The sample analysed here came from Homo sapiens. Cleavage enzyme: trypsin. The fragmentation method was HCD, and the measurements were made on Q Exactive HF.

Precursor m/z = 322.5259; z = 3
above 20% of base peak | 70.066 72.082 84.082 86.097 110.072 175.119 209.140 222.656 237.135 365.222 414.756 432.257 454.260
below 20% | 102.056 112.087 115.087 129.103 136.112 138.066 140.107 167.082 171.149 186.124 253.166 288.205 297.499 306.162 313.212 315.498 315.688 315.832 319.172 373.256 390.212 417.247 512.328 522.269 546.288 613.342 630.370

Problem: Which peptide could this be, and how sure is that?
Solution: {"HVVGEIRR": "99%"}

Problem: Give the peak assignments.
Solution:
m/z 175.12: y1
m/z 222.66: y3^2+
m/z 630.37: y5
m/z 315.69: y5^2+
m/z 365.22: y6^2+
m/z 414.76: y7^2+
m/z 237.14: b2
m/z 522.27: b5
m/z 313.21: y2-H2O
m/z 613.34: y5-NH3
m/z 209.14: a2
m/z 72.08: V immonium
m/z 86.10: L/I immonium
m/z 102.06: E immonium
m/z 110.07: H immonium
m/z 112.09: R-NH3 immonium

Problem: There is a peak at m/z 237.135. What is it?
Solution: It is b2 at m/z 237.135: the first 2 residues (HV), charge 1+.